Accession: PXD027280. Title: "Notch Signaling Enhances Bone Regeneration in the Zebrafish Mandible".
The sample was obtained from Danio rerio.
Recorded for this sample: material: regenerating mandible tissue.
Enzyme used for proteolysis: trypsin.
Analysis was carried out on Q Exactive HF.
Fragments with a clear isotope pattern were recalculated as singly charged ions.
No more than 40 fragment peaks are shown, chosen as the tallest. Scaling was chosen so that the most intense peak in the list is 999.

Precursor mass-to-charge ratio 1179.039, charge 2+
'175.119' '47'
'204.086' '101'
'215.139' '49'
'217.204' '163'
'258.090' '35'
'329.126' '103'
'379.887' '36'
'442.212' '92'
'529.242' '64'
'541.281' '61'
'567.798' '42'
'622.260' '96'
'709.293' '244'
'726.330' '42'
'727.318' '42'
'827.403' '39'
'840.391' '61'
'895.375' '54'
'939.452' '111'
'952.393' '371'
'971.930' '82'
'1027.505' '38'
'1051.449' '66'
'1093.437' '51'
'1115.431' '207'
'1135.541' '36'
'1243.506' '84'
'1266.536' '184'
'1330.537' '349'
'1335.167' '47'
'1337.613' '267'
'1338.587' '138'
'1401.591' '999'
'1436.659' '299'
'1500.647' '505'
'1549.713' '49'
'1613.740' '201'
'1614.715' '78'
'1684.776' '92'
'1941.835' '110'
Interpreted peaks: [(175.119, "y1+"), (215.139, "b2+"), (258.090, "PC[Carbamidomethyl] internal"), (329.126, "PC[Carbamidomethyl]A internal"), (442.212, "PC[Carbamidomethyl]AL internal"), (541.281, "PC[Carbamidomethyl]ALV internal"), (622.260, "y5+"), (709.293, "y6+"), (726.330, "b7-H2O+"), (727.318, "b7-NH3+"), (840.391, "b8-NH3+"), (895.375, "y7+"), (939.452, "b9-NH3+"), (952.393, "y8+"), (1027.505, "b10+"), (1243.506, "y10+"), (1330.537, "y11+"), (1401.591, "y12+"), (1436.659, "y13-CH4SO+"), (1500.647, "y13+"), (1613.740, "y14+"), (1684.776, "y15+"), (1941.835, "y17+")]
Top candidate: LTNSPC[Carbamidomethyl]ALVASQYGWSGNM[Oxidation]ER (prob. 99%)
Mods: carbamidomethylation on C6 and oxidation on M19; Formula: C99H153N29O34S2; Monoisotopic mass: 2356.0576 Da; Matched intensity: 71%; Bond coverage: 13 of 20; Protein match: Endoplasmin (hsp90b1, Q7T3L3); Measured neutral mass: 2356.063 Da; Stretches of unproven order: L1-T2, N3-S4, P5-C6, Q12-Y13, G17-E20